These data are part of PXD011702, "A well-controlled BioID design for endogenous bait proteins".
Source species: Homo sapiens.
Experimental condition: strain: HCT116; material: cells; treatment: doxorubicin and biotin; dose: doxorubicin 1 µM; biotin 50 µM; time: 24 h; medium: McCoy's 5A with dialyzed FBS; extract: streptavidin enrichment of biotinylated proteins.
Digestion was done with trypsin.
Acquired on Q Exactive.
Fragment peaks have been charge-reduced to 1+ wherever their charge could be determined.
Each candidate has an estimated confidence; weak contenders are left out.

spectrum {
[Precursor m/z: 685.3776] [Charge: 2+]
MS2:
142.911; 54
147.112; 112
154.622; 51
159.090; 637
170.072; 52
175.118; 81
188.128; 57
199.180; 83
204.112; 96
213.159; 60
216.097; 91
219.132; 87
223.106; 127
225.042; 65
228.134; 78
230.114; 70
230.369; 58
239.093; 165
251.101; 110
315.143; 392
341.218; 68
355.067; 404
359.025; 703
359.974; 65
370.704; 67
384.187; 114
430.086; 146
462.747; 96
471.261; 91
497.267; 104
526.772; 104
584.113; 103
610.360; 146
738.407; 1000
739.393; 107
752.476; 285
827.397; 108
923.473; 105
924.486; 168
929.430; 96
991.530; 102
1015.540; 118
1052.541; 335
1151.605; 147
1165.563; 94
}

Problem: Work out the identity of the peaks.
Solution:
| m/z | ion |
|---|---|
| 219.132 | y2 |
| 384.187 | b4 |
| 497.267 | b5 |
| 738.407 | b7 |
| 924.486 | b8 |
| 1052.541 | b9 |
| 1151.605 | b10 |
| 228.134 | a3 |
| 341.218 | int. QVL |
| 159.090 | imm W |

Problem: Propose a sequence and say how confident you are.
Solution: SPAQILQWQVLS
Certainty: very strong, 98%

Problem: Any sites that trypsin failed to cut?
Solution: There are none.

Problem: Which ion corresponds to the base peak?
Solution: The signal at m/z 738.407 corresponds to b7, namely the first 7 residues (SPAQILQ), charge 1+.

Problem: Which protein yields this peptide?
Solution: Kappa-casein (CSN3, P02668, Bos taurus), residues 90 to 101.